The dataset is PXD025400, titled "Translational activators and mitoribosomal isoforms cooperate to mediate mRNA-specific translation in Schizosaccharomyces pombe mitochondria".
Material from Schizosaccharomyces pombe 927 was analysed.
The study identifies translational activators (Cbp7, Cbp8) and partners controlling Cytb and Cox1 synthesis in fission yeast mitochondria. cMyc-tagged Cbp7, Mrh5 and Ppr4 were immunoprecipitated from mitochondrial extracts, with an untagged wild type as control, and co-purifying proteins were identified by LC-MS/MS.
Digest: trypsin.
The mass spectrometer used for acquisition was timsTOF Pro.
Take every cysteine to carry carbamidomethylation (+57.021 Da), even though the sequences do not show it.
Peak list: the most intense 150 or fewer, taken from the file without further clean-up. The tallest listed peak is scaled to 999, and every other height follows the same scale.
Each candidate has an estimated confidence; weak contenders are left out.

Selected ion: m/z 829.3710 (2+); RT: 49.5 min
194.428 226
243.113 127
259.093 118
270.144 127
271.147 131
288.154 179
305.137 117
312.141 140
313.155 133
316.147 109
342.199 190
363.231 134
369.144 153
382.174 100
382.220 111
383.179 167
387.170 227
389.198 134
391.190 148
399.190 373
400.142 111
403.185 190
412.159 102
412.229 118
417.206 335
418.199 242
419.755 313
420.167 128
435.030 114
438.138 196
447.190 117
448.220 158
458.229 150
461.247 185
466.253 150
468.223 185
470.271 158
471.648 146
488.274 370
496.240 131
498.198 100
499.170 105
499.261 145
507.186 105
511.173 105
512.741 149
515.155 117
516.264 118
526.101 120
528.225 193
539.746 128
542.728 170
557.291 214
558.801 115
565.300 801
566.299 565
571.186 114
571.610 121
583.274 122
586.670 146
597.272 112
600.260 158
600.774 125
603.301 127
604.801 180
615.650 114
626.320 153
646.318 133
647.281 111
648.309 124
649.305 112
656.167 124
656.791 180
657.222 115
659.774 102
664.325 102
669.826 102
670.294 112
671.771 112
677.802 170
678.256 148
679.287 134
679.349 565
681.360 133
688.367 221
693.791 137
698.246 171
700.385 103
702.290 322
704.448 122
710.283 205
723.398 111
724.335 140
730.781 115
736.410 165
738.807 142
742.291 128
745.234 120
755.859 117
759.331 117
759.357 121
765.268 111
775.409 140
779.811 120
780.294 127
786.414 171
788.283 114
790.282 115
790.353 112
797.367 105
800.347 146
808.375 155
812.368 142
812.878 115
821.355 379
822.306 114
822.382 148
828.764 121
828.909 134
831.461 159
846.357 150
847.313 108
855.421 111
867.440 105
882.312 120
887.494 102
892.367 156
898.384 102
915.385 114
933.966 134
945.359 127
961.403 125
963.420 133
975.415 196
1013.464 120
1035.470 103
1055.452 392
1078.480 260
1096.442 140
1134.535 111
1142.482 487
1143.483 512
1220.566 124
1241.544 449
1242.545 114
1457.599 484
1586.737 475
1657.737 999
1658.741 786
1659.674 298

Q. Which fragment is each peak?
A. b3-H2O = 270.144; b3 = 288.154; b4-H2O = 399.190; int. SEVS = 403.185; b4 = 417.206; a5 = 488.274; b5 = 516.264; y9++ = 528.225; y5 = 565.300; y5 M+1 = 566.299; b6 = 603.301; y6 = 679.349; b8-H2O = 846.357; b9-H2O = 961.403; y9 = 1055.452; y10-CH4SO = 1078.480; y10 = 1142.482; y10 M+1 = 1143.483; y11 = 1241.544; y11 M+1 = 1242.545; y13 = 1457.599; precursor = 1657.737; precursor M+1 = 1658.741

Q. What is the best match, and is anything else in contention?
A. SLSEVSNM[Oxidation]DNPSFSK - almost certain, 99%